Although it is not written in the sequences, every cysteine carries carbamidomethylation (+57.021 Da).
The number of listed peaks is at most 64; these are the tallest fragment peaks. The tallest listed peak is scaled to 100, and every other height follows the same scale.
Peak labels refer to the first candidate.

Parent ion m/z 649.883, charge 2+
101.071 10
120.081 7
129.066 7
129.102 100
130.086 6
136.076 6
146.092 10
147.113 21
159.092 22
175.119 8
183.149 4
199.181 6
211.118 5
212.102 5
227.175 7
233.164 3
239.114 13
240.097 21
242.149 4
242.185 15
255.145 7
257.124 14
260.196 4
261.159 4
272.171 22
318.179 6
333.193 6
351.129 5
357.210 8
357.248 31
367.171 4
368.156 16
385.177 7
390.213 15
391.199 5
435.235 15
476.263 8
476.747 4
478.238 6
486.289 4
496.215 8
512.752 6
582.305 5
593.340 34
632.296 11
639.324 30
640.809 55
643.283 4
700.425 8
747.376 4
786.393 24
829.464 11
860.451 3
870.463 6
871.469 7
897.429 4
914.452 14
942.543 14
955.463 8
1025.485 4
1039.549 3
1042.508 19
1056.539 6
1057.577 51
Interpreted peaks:
- y1-H2O, 129.102
- y1-NH3, 130.086
- y1, 147.113
- b2, 242.185
- y2, 260.196
- b3, 357.210
- y3, 357.248
- y4, 486.289
- b5-NH3, 582.305
- y10(2+), 593.340
- y6, 700.425
- y7, 829.464
- y8, 942.543
- b9, 1039.549
- y9, 1057.577
Candidates:
* IKDLETLEPLK (0.99)
Elemental formula: C59H103N13O19
Matched intensity: 39%
Bond coverage: 9 of 10
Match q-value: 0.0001
From protein: Acidic leucine-rich nuclear phosphoprotein 32 family member A (PSYICH_LOCUS9993, A0A9P0CW94)
Position in protein: 95-105
Protein's organism: Psylliodes chrysocephalus
Order not shown by the fragments: T6-L7

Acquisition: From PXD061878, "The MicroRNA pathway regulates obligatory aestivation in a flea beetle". Organism: Psylliodes chrysocephalus. Recorded for this sample: material: whole body, adult females (pool of 4). The digestion used trypsin. Peptides were fragmented with HCD and the spectra were recorded on Q Exactive.